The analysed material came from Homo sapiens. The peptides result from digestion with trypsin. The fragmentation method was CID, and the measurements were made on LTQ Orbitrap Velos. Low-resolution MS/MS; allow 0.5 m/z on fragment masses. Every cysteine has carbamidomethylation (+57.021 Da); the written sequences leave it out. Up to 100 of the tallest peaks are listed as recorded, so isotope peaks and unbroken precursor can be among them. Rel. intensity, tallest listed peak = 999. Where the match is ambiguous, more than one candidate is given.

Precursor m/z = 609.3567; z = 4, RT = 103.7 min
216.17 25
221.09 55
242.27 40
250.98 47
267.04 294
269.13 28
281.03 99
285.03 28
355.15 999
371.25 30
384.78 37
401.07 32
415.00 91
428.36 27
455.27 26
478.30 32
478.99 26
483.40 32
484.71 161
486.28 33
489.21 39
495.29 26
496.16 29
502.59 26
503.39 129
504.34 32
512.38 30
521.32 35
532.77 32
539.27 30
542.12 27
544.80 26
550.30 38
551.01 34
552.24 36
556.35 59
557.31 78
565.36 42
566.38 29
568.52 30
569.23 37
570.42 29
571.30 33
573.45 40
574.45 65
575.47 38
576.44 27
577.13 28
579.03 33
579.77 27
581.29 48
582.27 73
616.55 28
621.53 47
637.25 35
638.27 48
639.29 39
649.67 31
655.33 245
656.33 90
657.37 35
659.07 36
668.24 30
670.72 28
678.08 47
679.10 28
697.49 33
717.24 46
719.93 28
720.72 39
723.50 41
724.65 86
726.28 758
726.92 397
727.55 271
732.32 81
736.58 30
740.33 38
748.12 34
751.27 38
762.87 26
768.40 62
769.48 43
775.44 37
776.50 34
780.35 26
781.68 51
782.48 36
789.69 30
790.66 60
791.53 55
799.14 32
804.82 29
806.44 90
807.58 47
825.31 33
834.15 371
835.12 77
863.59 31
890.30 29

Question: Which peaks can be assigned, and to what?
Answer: 726.28 -> y13 2+, 484.71 -> y13 3+, 834.15 -> y15 2+, 655.33 -> b6, 768.40 -> b7, 656.33 -> b6 isotope

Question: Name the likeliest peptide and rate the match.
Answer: LQVTNVLSQPLTQATVK(+8.01)LEHAK(+8.01) (0.99)

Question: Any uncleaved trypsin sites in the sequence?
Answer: Missed sites: 0.

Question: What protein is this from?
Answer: Dolichyl-diphosphooligosaccharide--protein glycosyltransferase subunit 2 (RPN2, P04844), residues 290 to 311.